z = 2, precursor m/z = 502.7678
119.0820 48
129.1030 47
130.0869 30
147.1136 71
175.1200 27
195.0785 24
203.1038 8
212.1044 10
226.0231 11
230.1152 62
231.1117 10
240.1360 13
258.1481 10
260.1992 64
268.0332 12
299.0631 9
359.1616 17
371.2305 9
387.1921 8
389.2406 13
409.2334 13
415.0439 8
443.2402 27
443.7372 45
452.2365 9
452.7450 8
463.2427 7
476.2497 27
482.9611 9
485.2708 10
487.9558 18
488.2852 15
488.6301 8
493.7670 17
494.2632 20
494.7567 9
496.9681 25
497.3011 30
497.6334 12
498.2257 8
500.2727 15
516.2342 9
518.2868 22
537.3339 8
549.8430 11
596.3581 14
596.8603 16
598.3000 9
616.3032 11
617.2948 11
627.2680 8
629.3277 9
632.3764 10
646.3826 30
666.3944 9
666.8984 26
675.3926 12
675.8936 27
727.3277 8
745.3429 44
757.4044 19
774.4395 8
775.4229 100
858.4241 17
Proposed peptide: TQEKEQ[Deamidated]IK (prob. 99%)
Chemical formula: C42H73N11O17; Theoretical neutral mass: 1003.5186 Da; Explained intensity: 58%; Backbone bonds with an ion: 6 of 7; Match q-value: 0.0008; Source protein: Keratin, type II cytoskeletal 8 (KRT8, P05787); Observed mass: 1003.521 Da; Residues the ladder does not order: T1-Q2
Assignments:
* 775.4229 = y(6)
* 147.1136 = y(1)
* 260.1992 = y(2)
* 230.1152 = b(2)
* 129.1030 = y(1)-H2O
* 443.7372 = y(7)-NH3²⁺
* 745.3429 = b(6)
* 646.3826 = y(5)
* 130.0869 = y(1)-NH3
* 443.2402 = y(7)-H2O²⁺
* 518.2868 = y(4)
* 494.2632 = parent-NH3²⁺
* 757.4044 = y(6)-H2O
* 359.1616 = b(3)
* 858.4241 = b(7)
* 493.7670 = parent-H2O²⁺
* 500.2727 = y(4)-H2O
* 240.1360 = EK-H2O internal
* 389.2406 = y(3)
* 616.3032 = b(5)
* 258.1481 = EK internal
* 212.1044 = b(2)-H2O
* 371.2305 = y(3)-H2O
* 516.2342 = EKEQ[Deamidated] internal
* 387.1921 = EKE internal
* 727.3277 = b(6)-H2O

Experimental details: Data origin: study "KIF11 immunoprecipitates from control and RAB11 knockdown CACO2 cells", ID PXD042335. Material from Homo sapiens was analysed. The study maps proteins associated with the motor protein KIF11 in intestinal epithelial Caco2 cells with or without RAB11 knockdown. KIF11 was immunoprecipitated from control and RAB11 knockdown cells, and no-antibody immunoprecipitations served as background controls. Sample conditions: strain: Caco2; material: cell lysate immunoprecipitate. The enzyme used for digestion was trypsin. Which instrument and fragmentation? Q Exactive HF and HCD.